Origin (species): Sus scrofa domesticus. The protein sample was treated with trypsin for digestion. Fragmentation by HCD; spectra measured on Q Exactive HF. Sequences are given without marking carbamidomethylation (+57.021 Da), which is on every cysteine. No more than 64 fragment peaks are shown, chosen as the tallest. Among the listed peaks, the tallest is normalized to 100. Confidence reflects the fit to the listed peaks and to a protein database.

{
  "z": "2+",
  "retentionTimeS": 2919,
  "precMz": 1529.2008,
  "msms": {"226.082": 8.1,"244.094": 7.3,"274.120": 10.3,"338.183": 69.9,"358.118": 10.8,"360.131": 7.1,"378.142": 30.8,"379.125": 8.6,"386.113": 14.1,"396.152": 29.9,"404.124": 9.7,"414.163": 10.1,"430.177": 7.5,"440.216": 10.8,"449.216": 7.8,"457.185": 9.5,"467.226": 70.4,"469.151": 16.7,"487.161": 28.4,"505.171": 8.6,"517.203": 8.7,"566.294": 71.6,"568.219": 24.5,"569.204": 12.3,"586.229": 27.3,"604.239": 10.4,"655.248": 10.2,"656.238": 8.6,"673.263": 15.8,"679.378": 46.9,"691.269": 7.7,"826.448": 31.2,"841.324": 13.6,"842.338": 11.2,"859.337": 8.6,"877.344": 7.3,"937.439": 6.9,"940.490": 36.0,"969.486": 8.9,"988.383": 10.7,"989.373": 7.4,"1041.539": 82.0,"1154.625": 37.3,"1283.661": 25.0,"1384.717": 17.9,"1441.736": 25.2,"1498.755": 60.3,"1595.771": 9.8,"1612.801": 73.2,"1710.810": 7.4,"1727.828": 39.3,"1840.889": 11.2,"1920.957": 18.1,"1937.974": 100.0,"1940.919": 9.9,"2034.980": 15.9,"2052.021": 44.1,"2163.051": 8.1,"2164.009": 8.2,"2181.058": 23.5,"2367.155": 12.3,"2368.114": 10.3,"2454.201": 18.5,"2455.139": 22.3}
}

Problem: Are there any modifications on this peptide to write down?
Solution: Negative.

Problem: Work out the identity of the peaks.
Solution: 338.183 y2, 467.226 y3, 566.294 y4, 679.378 y5, 826.448 y6, 940.490 y7, 1041.539 y8, 1154.625 y9, 1283.661 y10, 1384.717 y11, 1441.736 y12, 1498.755 y13, 1612.801 y14, 1727.828 y15, 1840.889 y16, 1937.974 y17, 969.486 y17^2+, 2052.021 y18, 2181.058 y19, 2367.155 y20, 244.094 b2, 404.124 b3, 505.171 b4, 604.239 b5, 691.269 b6, 877.344 b7, 449.216 y3-18, 1595.771 y14-17, 1710.810 y15-17, 1920.957 y17-17, 2034.980 y18-17, 2163.051 y19-18, 2164.009 y19-17, 226.082 b2-18, 386.113 b3-18, 487.161 b4-18, 586.229 b5-18, 673.263 b6-18, 859.337 b7-18, 988.383 b8-18, 989.373 b8-17, 274.120 int SW, 440.216 int NPLD, 517.203 int SWEN

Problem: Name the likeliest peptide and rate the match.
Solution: ENCTVSWENPLDNGGTEITNFIVEYR
Probability correct: 0.99

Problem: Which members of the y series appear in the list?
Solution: y2, y3, y4, y5, y6, y7, y8, y9, y10, y11, y12, y13, y14, y15, y16, y17, y18, y19 and y20.

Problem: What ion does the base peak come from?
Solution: At m/z 1937.974 the ion is y17, which denotes the last 17 residues (PLDNGGTEITNFIVEYR), charge 1+.